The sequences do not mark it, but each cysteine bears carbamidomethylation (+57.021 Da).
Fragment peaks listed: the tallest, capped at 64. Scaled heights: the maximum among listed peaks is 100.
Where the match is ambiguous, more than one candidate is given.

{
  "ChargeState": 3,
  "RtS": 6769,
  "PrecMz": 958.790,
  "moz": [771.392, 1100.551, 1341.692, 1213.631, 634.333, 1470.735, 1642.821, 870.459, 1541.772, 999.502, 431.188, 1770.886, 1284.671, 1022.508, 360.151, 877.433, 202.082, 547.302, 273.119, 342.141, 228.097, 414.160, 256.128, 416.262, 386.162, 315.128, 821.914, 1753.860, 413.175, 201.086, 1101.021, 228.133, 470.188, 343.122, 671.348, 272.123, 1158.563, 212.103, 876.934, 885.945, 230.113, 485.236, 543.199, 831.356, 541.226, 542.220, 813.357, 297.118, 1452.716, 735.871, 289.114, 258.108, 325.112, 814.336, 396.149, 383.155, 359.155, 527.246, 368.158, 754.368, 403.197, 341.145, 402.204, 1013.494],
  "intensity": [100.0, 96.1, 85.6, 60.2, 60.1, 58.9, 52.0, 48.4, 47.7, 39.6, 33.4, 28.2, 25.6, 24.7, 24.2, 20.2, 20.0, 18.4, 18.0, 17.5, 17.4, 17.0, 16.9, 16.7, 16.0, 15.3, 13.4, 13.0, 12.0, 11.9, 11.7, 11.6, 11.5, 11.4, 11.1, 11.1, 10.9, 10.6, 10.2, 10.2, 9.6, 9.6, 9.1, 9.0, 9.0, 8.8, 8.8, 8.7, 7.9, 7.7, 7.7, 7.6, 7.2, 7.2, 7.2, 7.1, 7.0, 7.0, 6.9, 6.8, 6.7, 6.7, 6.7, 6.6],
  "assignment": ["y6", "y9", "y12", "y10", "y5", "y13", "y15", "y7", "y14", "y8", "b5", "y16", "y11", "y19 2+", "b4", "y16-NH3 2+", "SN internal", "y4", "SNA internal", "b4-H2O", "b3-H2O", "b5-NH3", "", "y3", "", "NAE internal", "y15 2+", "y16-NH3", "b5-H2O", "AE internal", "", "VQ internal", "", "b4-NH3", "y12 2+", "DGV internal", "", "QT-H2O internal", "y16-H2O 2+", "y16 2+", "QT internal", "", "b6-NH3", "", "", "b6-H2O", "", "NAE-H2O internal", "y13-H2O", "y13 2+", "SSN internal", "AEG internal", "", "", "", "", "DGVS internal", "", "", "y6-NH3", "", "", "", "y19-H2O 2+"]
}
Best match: ASSNAEDGVSSVQTAEGALTEVHSMLQR [0.99]
Molecular formula: C116H192N36O47S; Matched intensity: 87%; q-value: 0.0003; Order taken from the database: A1-N4, E6-V9, S10-V12, L26-R28

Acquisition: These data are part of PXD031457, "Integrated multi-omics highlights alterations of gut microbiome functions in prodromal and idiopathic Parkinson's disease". Enzyme: trypsin. Note that the instrument was Q Exactive HF.